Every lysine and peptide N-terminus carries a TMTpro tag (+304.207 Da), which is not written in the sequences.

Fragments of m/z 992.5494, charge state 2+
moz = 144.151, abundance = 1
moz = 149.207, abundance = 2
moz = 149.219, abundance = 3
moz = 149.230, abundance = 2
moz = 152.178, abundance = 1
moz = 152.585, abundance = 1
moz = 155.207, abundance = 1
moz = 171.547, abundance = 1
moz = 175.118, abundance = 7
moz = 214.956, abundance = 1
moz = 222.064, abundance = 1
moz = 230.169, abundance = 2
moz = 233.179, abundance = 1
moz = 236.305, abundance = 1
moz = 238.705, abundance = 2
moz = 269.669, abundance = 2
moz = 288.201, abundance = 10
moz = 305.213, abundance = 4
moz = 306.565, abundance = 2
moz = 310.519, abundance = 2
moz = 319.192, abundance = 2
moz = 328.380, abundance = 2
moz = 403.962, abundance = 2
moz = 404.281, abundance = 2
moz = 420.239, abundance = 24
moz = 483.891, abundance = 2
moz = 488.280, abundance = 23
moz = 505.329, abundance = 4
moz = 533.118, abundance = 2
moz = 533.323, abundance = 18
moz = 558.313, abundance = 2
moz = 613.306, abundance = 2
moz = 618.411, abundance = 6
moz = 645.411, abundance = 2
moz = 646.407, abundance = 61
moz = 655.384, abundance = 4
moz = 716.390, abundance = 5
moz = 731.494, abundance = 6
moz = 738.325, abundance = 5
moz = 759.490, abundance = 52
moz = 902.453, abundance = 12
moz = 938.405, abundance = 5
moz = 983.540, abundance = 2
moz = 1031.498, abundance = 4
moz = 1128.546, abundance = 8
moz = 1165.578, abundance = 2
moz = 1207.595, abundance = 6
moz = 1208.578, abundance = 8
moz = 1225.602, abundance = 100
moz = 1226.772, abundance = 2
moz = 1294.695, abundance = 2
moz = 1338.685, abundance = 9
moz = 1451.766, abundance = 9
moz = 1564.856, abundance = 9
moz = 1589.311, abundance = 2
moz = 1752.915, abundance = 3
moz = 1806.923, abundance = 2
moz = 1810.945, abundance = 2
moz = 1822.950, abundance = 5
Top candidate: DILIPPEGELDAELR 0.99
Formula: C82[13C]7H147N19[15N]2O29; Error: -0.3 ppm; Explained intensity: 84%; Backbone bonds with an ion: 11 of 14; Protein: Titin (Ttn, A2ASS6); Residues: 21475-21489; Stretches of unproven order: G8-E9, L10-D11, A12-E13
Fragment assignments:
mz,ion
175.118,y1+
288.201,y2+
488.280,y4+
716.390,y6+
902.453,y8+
1031.498,y9+
1128.546,y10+
1225.602,y11+
613.306,y11++
1338.685,y12+
1451.766,y13+
1564.856,y14+
420.239,b1+
533.323,b2+
646.407,b3+
759.490,b4+
1207.595,y11-H2O+
1208.578,y11-NH3+
505.329,a2+
618.411,a3+
731.494,a4+
983.540,p-H2O++
305.213,whole tag

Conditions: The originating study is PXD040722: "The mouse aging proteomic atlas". The specimen is from Mus musculus. Recorded for this sample: strain: C57BL/6J; genotype: wild type; mixed in run: ages 6, 15, 24 and 30 months. Proteins were proteolysed with trypsin. Instrument used: Orbitrap Fusion Lumos.